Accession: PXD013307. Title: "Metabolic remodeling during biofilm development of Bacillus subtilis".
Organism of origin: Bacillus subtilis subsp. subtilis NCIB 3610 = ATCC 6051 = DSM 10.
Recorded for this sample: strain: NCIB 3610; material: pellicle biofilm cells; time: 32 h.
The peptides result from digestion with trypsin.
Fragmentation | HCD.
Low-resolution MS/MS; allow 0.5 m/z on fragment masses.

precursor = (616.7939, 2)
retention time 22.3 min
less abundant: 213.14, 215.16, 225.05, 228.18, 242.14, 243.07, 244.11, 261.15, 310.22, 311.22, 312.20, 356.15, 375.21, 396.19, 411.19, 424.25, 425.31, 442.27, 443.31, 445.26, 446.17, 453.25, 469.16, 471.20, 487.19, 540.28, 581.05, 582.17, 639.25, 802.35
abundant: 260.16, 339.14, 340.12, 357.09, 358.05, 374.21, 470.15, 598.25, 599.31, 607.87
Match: QTNSYVETYK (0.90)
Modifications: none; Monoisotopic mass: 1231.5721 Da; Bond coverage: 6 of 9; Protein's organism: Bacillus subtilis
Peaks accounted for: 310.22 [y2]; 411.19 [y3]; 540.28 [y4]; 639.25 [y5]; 802.35 [y6]; 445.26 [y7 2+]; 213.14 [b2-NH3]; 607.87 [precursor-H2O 2+]